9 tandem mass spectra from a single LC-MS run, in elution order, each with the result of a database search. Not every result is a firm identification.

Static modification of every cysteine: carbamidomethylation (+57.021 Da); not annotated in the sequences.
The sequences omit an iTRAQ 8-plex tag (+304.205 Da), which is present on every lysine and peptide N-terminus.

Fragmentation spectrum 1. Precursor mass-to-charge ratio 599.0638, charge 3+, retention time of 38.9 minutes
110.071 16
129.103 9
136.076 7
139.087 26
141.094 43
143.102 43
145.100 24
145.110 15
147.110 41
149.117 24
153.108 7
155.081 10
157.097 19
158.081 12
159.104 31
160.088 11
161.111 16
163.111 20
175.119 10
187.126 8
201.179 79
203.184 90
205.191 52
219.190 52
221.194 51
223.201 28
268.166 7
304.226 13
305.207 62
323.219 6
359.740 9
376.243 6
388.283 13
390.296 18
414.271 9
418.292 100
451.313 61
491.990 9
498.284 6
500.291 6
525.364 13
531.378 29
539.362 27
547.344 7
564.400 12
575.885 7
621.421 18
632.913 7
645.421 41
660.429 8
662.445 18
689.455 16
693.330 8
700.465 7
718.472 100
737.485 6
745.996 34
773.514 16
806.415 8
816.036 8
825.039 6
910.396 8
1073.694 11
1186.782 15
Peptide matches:
- ILNKPGLK (confidence 0.99)
Mods: only the fixed ones
Chemical formula: C62[13C]21H147N20[15N]3O19
Annotated peaks: 268.166 [int. PGL]; 359.740 [y4^2+]; 390.296 [a1]; 418.292 [b1]; 451.313 [y1]; 531.378 [b2]; 539.362 [b4^2+]; 564.400 [y2]; 575.885 [y5^2+]; 621.421 [y3]; 632.913 [y6^2+]; 645.421 [b3]; 660.429 [int. LNK]; 689.455 [y7^2+]; 700.465 [y4-18]; 718.472 [y4]

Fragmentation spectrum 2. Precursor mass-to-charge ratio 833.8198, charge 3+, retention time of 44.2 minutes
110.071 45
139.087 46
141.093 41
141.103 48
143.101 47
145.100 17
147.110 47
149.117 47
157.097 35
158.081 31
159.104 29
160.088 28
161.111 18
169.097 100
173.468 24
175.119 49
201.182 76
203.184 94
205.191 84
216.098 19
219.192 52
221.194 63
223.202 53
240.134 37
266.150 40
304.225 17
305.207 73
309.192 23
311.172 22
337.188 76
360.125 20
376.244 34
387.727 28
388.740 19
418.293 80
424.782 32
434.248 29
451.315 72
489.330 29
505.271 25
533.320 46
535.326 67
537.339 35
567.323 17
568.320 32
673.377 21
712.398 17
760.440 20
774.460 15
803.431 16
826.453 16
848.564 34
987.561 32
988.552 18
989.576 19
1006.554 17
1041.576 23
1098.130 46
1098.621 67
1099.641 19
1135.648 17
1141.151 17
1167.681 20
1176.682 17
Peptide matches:
- IAEKDEEIDQLKR (confidence 0.90)
Mods: only the fixed ones
Chemical formula: C88[13C]21H187N28[15N]3O34
Annotated peaks: 175.119 [y1]; 418.293 [b1]; 424.782 [y4^2+]; 489.330 [b2]; 712.398 [b7^2+]; 760.440 [b8-17^2+]; 826.453 [b9^2+]; 848.564 [y4]; 1041.576 [y12^2+]

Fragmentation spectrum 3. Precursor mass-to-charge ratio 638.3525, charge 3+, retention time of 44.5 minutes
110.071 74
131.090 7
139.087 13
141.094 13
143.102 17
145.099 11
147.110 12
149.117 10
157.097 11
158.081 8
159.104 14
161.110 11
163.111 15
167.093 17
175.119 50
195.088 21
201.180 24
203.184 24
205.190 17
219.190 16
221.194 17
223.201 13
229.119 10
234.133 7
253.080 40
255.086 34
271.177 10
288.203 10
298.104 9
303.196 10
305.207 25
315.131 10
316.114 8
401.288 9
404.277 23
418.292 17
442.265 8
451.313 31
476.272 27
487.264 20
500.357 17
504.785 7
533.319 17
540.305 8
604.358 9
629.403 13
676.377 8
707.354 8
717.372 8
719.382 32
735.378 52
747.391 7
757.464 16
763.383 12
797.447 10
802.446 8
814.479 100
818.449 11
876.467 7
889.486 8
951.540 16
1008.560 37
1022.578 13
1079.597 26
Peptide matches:
- GGGFPGGAGASERGK (confidence 0.45)
- something unlisted (confidence 0.55)
Annotated peaks: 305.207 [whole tag]; 451.313 [y1]; 476.272 [b3]; 504.785 [y7^2+]; 540.305 [y8^2+]; 719.382 [y12^2+]; 951.540 [y6]; 1008.560 [y7]; 1079.597 [y8]

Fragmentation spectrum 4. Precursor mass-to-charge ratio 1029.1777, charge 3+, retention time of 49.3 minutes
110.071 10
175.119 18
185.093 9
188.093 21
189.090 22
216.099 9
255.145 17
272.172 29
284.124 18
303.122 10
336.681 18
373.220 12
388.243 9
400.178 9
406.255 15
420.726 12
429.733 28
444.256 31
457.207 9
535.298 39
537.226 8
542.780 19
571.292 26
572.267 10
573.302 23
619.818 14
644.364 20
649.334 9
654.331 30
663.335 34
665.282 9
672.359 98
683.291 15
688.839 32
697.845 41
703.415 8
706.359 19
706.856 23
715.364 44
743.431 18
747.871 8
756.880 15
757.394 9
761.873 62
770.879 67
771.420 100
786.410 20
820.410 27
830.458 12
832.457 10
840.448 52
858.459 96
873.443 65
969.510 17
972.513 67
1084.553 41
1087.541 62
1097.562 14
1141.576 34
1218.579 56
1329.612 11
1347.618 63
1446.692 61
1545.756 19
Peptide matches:
- TEHVSPEGPSSQVVEMDVSNVEATPR (confidence 0.85)
- something unlisted (confidence 0.15)
Mods: only the fixed ones
Chemical formula: C122[13C]7H209N36[15N]O48S
Annotated peaks: 110.071 [imm. H]; 175.119 [y1]; 185.093 [int. SP]; 216.099 [int. SQ]; 255.145 [y2-17]; 272.172 [y2]; 284.124 [int. PEG]; 336.681 [b3^2+]; 373.220 [y3]; 406.255 [b1]; 420.726 [b5-18^2+]; 429.733 [b5^2+]; 444.256 [y4]; 535.298 [b2]; 542.780 [b7^2+]; 571.292 [b8^2+]; 573.302 [y5]; 619.818 [b9^2+]; 644.364 [a3]; 654.331 [b10-18^2+]; 663.335 [b10^2+]; 672.359 [b3]; 697.845 [b11-18^2+]; 706.856 [b11^2+]; 743.431 [a4]; 761.873 [b12-18^2+]; 770.879 [b12^2+]; 771.420 [b4]; 786.410 [y7]; 820.410 [b13^2+]; 840.448 [b5-18]; 858.459 [b5]; 873.443 [y8]; 972.513 [y9]; 1084.553 [b7]; 1087.541 [y10]; 1141.576 [b8]; 1218.579 [y11]; 1329.612 [y12-18]; 1347.618 [y12]; 1446.692 [y13]; 1545.756 [y14]

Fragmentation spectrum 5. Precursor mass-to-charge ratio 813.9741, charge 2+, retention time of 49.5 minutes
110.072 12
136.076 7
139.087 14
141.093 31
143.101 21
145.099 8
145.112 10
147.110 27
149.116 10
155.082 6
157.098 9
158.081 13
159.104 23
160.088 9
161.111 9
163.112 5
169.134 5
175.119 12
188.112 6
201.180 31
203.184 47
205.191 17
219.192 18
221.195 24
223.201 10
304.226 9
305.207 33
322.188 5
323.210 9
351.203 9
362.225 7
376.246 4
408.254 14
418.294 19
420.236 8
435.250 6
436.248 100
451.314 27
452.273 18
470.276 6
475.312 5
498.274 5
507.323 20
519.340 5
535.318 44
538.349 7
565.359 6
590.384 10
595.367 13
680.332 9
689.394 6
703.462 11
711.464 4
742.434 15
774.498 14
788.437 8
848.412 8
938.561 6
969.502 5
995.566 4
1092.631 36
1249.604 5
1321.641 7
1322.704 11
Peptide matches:
- MVPGPVFGSK (confidence 0.98)
Mods: only the fixed ones
Chemical formula: C61[13C]14H123N17[15N]2O18S
Annotated peaks: 408.254 [a1]; 436.248 [b1]; 451.314 [y1]; 507.323 [a2]; 535.318 [b2]; 538.349 [y2]; 595.367 [y3]; 689.394 [b4]; 742.434 [y4]; 938.561 [y6]; 995.566 [y7]; 1092.631 [y8]

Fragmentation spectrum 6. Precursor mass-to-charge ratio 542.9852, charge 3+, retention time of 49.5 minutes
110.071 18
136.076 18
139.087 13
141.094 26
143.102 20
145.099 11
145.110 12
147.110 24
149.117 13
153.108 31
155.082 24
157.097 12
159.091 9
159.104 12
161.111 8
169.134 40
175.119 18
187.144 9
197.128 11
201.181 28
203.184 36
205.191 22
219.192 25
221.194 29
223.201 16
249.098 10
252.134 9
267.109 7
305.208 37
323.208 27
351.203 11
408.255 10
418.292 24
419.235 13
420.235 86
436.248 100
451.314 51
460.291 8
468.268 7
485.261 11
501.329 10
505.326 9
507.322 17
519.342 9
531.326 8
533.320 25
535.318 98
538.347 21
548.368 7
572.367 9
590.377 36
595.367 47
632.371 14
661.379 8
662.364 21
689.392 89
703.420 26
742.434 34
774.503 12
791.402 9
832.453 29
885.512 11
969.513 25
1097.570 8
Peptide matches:
- MVPGPVFGSK (confidence 0.99)
Mods: only the fixed ones
Chemical formula: C61[13C]14H123N17[15N]2O18S
Annotated peaks: 252.134 [int. PGP]; 408.255 [a1]; 436.248 [b1]; 451.314 [y1]; 507.322 [a2]; 535.318 [b2]; 538.347 [y2]; 595.367 [y3]; 632.371 [b3]; 689.392 [b4]; 742.434 [y4]; 885.512 [b6]

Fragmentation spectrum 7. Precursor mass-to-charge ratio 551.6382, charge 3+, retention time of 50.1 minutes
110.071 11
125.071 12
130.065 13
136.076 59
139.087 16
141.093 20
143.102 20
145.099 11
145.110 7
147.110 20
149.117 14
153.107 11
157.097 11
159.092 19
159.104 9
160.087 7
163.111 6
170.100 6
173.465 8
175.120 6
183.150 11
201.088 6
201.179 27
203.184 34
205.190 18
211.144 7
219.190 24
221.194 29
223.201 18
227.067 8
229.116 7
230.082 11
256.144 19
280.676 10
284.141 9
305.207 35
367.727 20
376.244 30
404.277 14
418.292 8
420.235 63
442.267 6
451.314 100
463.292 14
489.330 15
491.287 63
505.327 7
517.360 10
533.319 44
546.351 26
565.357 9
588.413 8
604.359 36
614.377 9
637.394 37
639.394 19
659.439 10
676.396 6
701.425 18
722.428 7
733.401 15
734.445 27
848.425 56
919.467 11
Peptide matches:
- DLAEDAPWK (confidence 0.98)
Mods: only the fixed ones
Chemical formula: C61[13C]14H117N17[15N]2O22
Annotated peaks: 159.092 [imm. W]; 367.727 [y3^2+]; 420.235 [b1]; 451.314 [y1]; 505.327 [a2]; 533.319 [b2]; 604.359 [b3]; 637.394 [y2]; 733.401 [b4]; 734.445 [y3]; 848.425 [b5]; 919.467 [b6]

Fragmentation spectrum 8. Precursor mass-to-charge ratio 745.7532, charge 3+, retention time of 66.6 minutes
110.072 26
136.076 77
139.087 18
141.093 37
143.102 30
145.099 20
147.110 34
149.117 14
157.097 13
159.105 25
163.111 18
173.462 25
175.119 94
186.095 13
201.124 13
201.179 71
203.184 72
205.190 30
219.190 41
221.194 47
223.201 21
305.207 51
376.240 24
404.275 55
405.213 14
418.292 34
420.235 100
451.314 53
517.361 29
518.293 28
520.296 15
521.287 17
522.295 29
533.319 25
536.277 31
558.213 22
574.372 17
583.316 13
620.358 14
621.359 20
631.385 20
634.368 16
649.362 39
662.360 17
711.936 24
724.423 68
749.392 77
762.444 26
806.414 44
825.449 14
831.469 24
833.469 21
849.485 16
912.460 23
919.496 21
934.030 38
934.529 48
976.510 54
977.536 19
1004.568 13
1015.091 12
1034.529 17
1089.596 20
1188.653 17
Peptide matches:
- DLTDYLM[+15.9949]KILTER (confidence 0.95)
Mods: oxidation on M7
Chemical formula: C85[13C]14H167N23[15N]2O30S
Annotated peaks: 136.076 [imm. Y]; 175.119 [y1]; 405.213 [y3]; 420.235 [b1]; 518.293 [y4]; 533.319 [b2]; 631.385 [y5]; 634.368 [b3]; 724.423 [precursor-64^3+]; 749.392 [b4]; 912.460 [b5]

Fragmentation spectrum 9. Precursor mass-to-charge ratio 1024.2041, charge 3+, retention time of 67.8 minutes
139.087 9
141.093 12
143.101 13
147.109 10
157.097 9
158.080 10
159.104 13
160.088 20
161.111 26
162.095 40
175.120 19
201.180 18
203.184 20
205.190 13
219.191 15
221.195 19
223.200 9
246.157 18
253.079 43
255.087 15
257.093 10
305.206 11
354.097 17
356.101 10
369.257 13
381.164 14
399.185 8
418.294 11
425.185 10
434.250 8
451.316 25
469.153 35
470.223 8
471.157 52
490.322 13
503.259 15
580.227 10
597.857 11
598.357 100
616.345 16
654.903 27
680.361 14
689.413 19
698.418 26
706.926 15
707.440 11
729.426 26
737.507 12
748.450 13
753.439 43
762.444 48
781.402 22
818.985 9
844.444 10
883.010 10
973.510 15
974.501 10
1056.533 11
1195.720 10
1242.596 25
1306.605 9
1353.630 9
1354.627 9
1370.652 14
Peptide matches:
- KLETDISQIQGEM[+15.9949]EDIIQEAR (confidence 0.99)
Mods: oxidation on M13
Chemical formula: C116[13C]14H220N34[15N]2O46S
Annotated peaks: 175.120 [y1]; 246.157 [y2]; 369.257 [b1^2+]; 490.322 [b3^2+]; 503.259 [y4]; 598.357 [b5^2+]; 616.345 [y5]; 654.903 [b6^2+]; 689.413 [b7-18^2+]; 698.418 [b7^2+]; 729.426 [y6]; 737.507 [b1]; 753.439 [b8-18^2+]; 762.444 [b8^2+]; 818.985 [b9^2+]; 844.444 [y7]; 883.010 [b10^2+]; 973.510 [y8]; 1056.533 [y9-64]; 1195.720 [b5]; 1242.596 [y11-64]; 1306.605 [y11]; 1370.652 [y12-64]

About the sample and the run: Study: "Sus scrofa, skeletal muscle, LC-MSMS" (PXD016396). Sample organism: Sus scrofa domesticus. Sample conditions: run type: fraction series; strain: Duroc x Landrace x Large White crossbred; material: longissimus dorsi skeletal muscle; multiplexed diets: control (1.31% lysine), lysine deficiency (0.83% lysine), lysine rescue, pooled reference; fraction: 8. The enzyme used for digestion was trypsin. These are HCD spectra acquired on Orbitrap Fusion.